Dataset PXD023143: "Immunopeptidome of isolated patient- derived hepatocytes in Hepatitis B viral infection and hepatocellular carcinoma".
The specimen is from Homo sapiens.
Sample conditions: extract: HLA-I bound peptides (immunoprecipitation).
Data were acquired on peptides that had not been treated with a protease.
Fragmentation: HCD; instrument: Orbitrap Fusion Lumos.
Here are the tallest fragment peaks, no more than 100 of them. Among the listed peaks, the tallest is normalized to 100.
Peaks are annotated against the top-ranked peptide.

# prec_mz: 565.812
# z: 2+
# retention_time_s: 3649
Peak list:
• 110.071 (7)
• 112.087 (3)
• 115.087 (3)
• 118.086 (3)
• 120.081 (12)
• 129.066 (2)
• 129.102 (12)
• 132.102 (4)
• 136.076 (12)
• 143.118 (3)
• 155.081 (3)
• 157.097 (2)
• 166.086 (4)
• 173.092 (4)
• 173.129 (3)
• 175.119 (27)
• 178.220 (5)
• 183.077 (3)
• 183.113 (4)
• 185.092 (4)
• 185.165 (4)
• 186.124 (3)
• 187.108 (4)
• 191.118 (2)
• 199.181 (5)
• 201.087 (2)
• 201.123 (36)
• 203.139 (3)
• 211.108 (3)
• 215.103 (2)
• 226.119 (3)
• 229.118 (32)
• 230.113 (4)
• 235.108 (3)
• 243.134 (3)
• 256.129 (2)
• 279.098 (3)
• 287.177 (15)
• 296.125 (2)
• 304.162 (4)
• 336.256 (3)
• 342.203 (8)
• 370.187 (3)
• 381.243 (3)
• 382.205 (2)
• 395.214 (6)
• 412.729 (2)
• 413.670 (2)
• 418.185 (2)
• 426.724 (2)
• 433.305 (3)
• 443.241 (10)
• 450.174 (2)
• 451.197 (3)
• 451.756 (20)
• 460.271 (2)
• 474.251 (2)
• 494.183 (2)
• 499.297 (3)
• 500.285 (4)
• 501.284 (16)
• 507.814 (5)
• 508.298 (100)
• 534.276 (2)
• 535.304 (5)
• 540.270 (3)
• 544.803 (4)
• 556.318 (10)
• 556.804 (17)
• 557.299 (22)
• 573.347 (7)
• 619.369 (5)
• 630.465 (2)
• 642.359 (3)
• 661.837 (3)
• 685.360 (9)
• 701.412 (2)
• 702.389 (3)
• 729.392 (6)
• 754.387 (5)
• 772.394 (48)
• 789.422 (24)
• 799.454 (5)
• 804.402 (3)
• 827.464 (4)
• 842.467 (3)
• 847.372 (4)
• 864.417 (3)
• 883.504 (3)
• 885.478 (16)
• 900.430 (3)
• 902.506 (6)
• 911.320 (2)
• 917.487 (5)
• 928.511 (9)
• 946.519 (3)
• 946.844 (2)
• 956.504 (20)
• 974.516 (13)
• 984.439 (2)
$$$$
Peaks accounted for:
mz,ion
112.09,imm. R-NH3
175.12,y1
201.12,a2
211.11,b2-H2O
229.12,b2
243.13,int EL
287.18,y4^2+
304.16,y2
342.20,b3
395.21,y6^2+
443.24,y3-NH3
451.76,y7^2+
499.30,y8-H2O^2+
508.30,y8^2+
540.27,b5-H2O
556.32,y4-NH3
556.80,prec-H2O^2+
557.30,prec-NH3^2+
573.35,y4
685.36,y5-NH3
702.39,y5
772.39,y6-NH3
789.42,y6
827.46,b7
885.48,y7-NH3
902.51,y7
928.51,a8
956.50,b8
Interpretation: DLISELRER
Estimated confidence: confident
Alternatives: none
Monoisotopic mass: 1129.6091 Da
Share of listed intensity explained: 62%
Bonds covered: 7 of 8
Measured neutral mass: 1129.609 Da
Residues whose order the peaks leave open: L6-R7